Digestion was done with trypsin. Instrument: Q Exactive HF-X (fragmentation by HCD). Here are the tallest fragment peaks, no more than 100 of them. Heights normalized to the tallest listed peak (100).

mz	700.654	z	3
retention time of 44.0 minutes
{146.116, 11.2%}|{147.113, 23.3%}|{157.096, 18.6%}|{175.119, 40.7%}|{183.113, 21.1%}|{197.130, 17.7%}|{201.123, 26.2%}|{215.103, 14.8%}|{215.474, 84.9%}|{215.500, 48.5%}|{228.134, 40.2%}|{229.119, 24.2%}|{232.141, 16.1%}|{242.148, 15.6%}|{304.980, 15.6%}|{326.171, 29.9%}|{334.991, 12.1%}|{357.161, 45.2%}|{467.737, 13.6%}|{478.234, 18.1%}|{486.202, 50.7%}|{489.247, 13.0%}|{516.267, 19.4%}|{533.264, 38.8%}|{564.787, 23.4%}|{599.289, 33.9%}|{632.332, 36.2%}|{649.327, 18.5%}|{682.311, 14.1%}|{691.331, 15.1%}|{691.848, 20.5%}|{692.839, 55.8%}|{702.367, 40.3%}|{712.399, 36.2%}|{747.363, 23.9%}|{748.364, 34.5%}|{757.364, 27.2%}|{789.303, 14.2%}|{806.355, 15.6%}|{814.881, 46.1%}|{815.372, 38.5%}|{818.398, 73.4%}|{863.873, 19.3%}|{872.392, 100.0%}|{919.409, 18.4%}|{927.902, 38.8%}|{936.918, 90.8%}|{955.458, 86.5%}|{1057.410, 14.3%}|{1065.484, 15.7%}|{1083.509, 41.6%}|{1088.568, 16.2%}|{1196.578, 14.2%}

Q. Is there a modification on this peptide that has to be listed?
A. Negative.

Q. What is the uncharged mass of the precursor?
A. 2098.940 Da, found by subtracting 1.00728 from the m/z and multiplying the difference by 3.

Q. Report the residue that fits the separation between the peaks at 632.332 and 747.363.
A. A gap of 115.031 fits aspartate (D), residue mass 115.027.

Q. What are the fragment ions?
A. y15 2+ (872.392) | y16 2+ (936.918) | y8 (955.458) | y7 (818.398) | y12 2+ (692.839) | y14 2+ (814.881) | y9 (1083.509) | y1 (175.119) | b3 (228.134) | y4 (533.264) | y16-H2O 2+ (927.902) | y5 (632.332) | y13-H2O 2+ (748.364) | y13 2+ (757.364) | int(VT) (201.123) | int(VE) (229.119) | y6 (747.363) | int(VT-H2O) (183.113) | y15-NH3 2+ (863.873) | int(GV) (157.096) | y11 2+ (649.327) | y8 2+ (478.234) | int(LQ) (242.148) | y14-NH3 2+ (806.355) | int(DV) (215.103)

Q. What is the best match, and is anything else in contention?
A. AGVEDDESTLQHADVTQER (almost certain, 99%)